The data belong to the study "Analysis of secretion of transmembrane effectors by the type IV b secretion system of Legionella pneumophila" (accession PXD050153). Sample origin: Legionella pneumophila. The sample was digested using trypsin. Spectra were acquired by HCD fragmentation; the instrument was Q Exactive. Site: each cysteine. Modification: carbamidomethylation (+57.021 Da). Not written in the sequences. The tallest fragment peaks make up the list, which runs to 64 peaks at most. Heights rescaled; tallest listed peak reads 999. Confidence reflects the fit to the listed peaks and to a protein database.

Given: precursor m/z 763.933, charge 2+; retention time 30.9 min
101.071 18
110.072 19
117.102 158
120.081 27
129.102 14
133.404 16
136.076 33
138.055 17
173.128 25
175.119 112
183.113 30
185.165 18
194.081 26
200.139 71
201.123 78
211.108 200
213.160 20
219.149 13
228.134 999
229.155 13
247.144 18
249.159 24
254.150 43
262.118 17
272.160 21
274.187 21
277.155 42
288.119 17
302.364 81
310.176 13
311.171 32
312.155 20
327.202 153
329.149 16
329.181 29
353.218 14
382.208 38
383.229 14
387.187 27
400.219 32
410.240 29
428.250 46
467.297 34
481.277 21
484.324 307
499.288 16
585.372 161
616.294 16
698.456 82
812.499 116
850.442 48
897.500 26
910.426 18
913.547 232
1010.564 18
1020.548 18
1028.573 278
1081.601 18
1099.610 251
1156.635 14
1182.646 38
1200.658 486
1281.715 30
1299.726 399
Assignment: VQVTADTNLTPLVR
Posterior probability: 0.99
Modifications: none
Elemental formula: C66H115N19O22
Cleavages seen: 11 of 13
Protein's organism: Legionella pneumophila
Observed mass: 1525.851 Da
Peptide ends: one end was not made by the enzyme
Peak annotations: 228.134: b2; 1200.658: y11; 1299.726: y12; 484.324: y4; 1028.573: y9; 1099.610: y10; 913.547: y8; 211.108: b2-NH3; 585.372: y5; 327.202: b3; 812.499: y7; 175.119: y1; 698.456: y6; 201.123: VT internal; 200.139: a2; 428.250: b4; 254.150: VTA-H2O internal; 1182.646: y11-H2O; 467.297: y4-NH3; 400.219: QVTA internal; 311.171: QVT-H2O internal; 183.113: VT-H2O internal; 1281.715: y12-H2O; 410.240: b4-H2O; 329.181: QVT internal; 387.187: VTAD internal; 173.128: VT-CO internal; 481.277: b5-H2O; 272.160: VTA internal; 274.187: y2; 213.160: LV internal; 1010.564: y9-H2O; 101.071: imm(Q); 1081.601: y10-H2O; 185.165: LV-CO internal; 288.119: TAD internal; 499.288: b5; 310.176: b3-NH3